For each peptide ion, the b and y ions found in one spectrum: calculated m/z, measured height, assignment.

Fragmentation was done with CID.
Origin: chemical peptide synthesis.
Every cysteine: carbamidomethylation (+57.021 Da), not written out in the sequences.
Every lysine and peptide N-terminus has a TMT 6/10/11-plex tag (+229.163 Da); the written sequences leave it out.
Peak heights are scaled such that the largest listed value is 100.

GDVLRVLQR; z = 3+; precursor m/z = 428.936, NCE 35
[175.119:10.0] y1,
[287.192:1.0] b1,
[303.178:4.0] y2,
[336.219:2.0] y5^2,
[385.740:19.0] b5^2,
[392.761:2.0] y6^2,
[402.219:74.0] b2,
[416.262:11.0] y3,
[435.274:2.0] b6^2,
[442.295:100.0] y7^2,
[491.816:14.0] b7^2,
[499.809:1.0] y8^2,
[501.287:19.0] b3,
[515.330:17.0] y4,
[555.845:27.0] b8^2,
[614.371:5.0] b4

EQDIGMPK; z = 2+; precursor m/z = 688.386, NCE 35
[331.199:6.0] y4^2,
[359.213:14.0] b1,
[376.276:10.0] y1,
[473.328:78.0] y2,
[487.271:10.0] b2,
[602.298:100.0] b3,
[604.369:8.0] y3,
[661.390:29.0] y4,
[715.382:17.0] b4,
[772.404:23.0] b5,
[774.474:60.0] y5,
[889.501:8.0] y6,
[903.444:41.0] b6,
[1000.497:6.0] b7,
[1017.560:8.0] y7

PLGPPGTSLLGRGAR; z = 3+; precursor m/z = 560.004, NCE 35
[175.119:9.5] y1,
[230.143:54.0] y4^2,
[246.156:3.2] y2,
[258.654:3.2] y5^2,
[303.178:9.5] y3,
[315.196:6.3] y6^2,
[327.223:3.2] b1,
[371.738:1.6] y7^2,
[415.254:12.7] y8^2,
[440.307:23.8] b2,
[459.279:30.2] y4,
[465.778:11.1] y9^2,
[494.288:14.3] y10^2,
[497.328:82.5] b3,
[516.300:39.7] y5,
[542.815:41.3] y11^2,
[591.341:41.3] y12^2,
[594.381:27.0] b4,
[619.852:73.0] y13^2,
[629.384:14.3] y6,
[676.394:33.3] y14^2,
[688.417:30.2] b12^2,
[691.434:7.9] b5,
[716.927:34.9] b13^2,
[742.468:12.7] y7,
[748.456:19.0] b6,
[752.446:100.0] b14^2,
[829.500:3.2] y8,
[849.503:7.9] b7,
[936.535:9.5] b8,
[987.569:3.2] y10,
[1049.619:6.3] b9,
[1084.622:1.6] y11,
[1181.675:1.6] y12

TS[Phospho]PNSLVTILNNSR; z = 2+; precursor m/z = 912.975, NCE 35
[331.218:4.0] b1,
[376.194:11.0] y3,
[490.237:7.0] y4,
[498.216:19.0] b2,
[515.306:2.0] y9^2,
[595.269:2.0] b3,
[603.321:19.0] y5,
[709.312:8.0] b4,
[716.405:10.0] y6,
[747.869:2.0] y13^2,
[796.344:3.0] b5,
[817.453:27.0] y7,
[916.521:3.0] y8,
[1008.496:15.0] b7,
[1029.605:9.0] y9,
[1109.544:2.0] b8,
[1116.637:10.0] y10,
[1222.628:3.0] b9,
[1230.680:1.0] y11,
[1327.733:100.0] y12,
[1335.712:5.0] b10,
[1449.755:4.0] b11,
[1494.731:1.0] y13,
[1650.830:2.0] b13

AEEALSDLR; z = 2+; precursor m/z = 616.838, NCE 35
[175.119:1.0] y1,
[288.203:66.0] y2,
[301.207:1.0] b1,
[430.250:4.0] b2,
[559.292:6.0] b3,
[630.330:4.0] b4,
[674.383:4.0] y6,
[743.414:6.0] b5,
[803.426:3.0] y7,
[830.446:3.0] b6,
[932.468:2.0] y8,
[945.473:100.0] b7,
[1058.557:3.0] b8

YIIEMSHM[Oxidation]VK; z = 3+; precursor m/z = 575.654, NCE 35
[311.693:4.0] y3^2,
[376.276:61.0] y1,
[380.223:39.0] y4^2,
[393.234:5.0] b1,
[423.739:7.0] y5^2,
[475.344:100.0] y2,
[489.259:27.0] y6^2,
[506.318:8.0] b2,
[552.292:61.0] b7^2,
[553.780:7.0] y7^2,
[610.322:2.0] y8^2,
[619.402:12.0] b3,
[622.380:56.0] y3,
[625.809:90.0] b8^2,
[666.865:4.0] y9^2,
[675.343:28.0] b9^2,
[748.444:66.0] b4,
[759.438:7.0] y4,
[846.471:4.0] y5,
[879.485:35.0] b5,
[966.517:60.0] b6,
[977.511:1.0] y6,
[1103.576:2.0] b7

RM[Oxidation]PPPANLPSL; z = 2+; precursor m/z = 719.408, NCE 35
[219.134:4.0] y2,
[316.187:65.0] y3,
[386.271:11.0] b1,
[429.271:10.0] y4,
[448.255:4.0] b6^2,
[505.276:72.0] b7^2,
[533.307:22.0] b2,
[543.314:1.0] y5,
[561.818:100.0] b8^2,
[610.345:31.0] b9^2,
[614.351:2.0] y6,
[653.861:66.0] b10^2,
[727.412:1.0] b4,
[808.456:9.0] y8,
[895.502:8.0] b6,
[905.509:69.0] y9,
[1009.545:19.0] b7,
[1052.544:4.0] y10,
[1122.629:91.0] b8,
[1219.682:4.0] b9

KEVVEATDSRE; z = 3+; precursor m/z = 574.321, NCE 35
[358.739:9.0] b2^2,
[391.194:37.0] y3,
[408.273:5.0] b3^2,
[457.807:4.0] b4^2,
[522.329:8.0] b5^2,
[557.847:4.0] b6^2,
[608.371:3.0] b7^2,
[665.885:100.0] b8^2,
[678.305:2.0] y6,
[709.401:1.0] b9^2,
[807.348:2.0] y7,
[906.416:2.0] y8

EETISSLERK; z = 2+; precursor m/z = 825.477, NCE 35
[359.213:17.0] b1,
[376.276:45.0] y1,
[488.255:30.0] b2,
[531.329:10.0] y7^2,
[532.377:60.0] y2,
[581.853:31.0] y8^2,
[589.303:32.0] b3,
[637.843:23.0] b9^2,
[646.375:100.0] y9^2,
[661.419:8.0] y3,
[702.387:20.0] b4,
[774.503:15.0] y4,
[789.419:14.0] b5,
[861.536:22.0] y5,
[876.451:7.0] b6,
[948.568:38.0] y6,
[989.535:8.0] b7,
[1061.652:20.0] y7,
[1118.578:60.0] b8,
[1162.699:37.0] y8,
[1274.679:43.0] b9,
[1291.742:24.0] y9

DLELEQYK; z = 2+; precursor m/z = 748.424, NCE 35
[345.197:61.0] b1,
[376.276:39.0] y1,
[458.281:27.0] b2,
[539.339:53.0] y2,
[587.324:100.0] b3,
[667.398:78.0] y3,
[700.408:46.0] b4,
[796.440:48.0] y4,
[829.450:71.0] b5,
[909.524:74.0] y5,
[957.509:44.0] b6,
[1038.567:32.0] y6,
[1120.572:25.0] b7,
[1151.651:46.0] y7

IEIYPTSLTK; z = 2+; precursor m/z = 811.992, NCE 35
[343.254:14.0] b1,
[376.276:10.0] y1,
[472.297:57.0] b2,
[477.323:13.0] y2,
[585.381:52.0] b3,
[590.407:7.0] y3,
[677.440:8.0] y4,
[748.444:69.0] b4,
[778.487:6.0] y5,
[845.497:2.0] b5,
[875.540:100.0] y6,
[946.545:3.0] b6,
[1033.577:3.0] b7,
[1038.603:48.0] y7,
[1146.661:4.0] b8,
[1151.687:22.0] y8,
[1247.708:6.0] b9,
[1280.730:23.0] y9